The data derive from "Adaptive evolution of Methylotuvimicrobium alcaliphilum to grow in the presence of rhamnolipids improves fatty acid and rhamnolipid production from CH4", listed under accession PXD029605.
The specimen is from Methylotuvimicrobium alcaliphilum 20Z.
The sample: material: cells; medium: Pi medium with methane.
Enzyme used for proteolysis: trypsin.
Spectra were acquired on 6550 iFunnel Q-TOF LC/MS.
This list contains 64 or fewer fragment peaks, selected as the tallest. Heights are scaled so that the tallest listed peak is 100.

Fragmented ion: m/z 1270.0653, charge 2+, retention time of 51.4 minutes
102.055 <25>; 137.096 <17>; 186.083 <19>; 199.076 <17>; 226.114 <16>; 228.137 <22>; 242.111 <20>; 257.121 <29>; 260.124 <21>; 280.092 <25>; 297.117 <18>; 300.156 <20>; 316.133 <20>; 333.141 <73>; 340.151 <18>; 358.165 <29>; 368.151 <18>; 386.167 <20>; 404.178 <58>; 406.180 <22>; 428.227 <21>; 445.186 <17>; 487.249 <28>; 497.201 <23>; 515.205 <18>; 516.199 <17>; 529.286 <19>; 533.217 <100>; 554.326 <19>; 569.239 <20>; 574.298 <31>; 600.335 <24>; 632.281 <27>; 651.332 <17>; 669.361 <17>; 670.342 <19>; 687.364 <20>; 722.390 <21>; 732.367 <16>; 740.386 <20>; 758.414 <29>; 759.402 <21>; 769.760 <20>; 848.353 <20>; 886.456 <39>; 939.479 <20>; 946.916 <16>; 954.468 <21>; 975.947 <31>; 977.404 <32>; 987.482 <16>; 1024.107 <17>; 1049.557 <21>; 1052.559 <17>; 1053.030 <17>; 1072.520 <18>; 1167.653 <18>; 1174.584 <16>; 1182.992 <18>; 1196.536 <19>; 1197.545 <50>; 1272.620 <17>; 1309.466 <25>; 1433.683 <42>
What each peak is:
- y3, 333.141
- y4, 404.178
- y5, 533.217
- y6, 632.281
- y8, 848.353
- y9, 977.404
- b3, 260.124
- b5, 487.249
- b6, 600.335
- b7, 687.364
- b8, 758.414
- b9, 886.456
- b11, 1072.520
- b14, 1433.683
- y4-H2O, 386.167
- y5-H2O, 515.205
- y5-NH3, 516.199
- b3-H2O, 242.111
- b7-H2O, 669.361
- b7-NH3, 670.342
- b8-H2O, 740.386
- b10-H2O, 939.479
- ANA internal, 257.121
- VEA internal, 300.156
- immonium E, 102.055
Putative IDs:
1) SATLNLSAQADDFVEESEVEANAE (high, 99%)
Modifications: none
Explained intensity: 48%
Backbone bonds with an ion: 14 of 23
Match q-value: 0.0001
Source protein: Small ribosomal subunit protein uS2 (rpsB, G4T1V4)
Taxon: Methylotuvimicrobium alcaliphilum
Order not fixed by the main ion series: S1-T3, L4-N5, A10-D11, D12-V14, S17-E18, N22-E24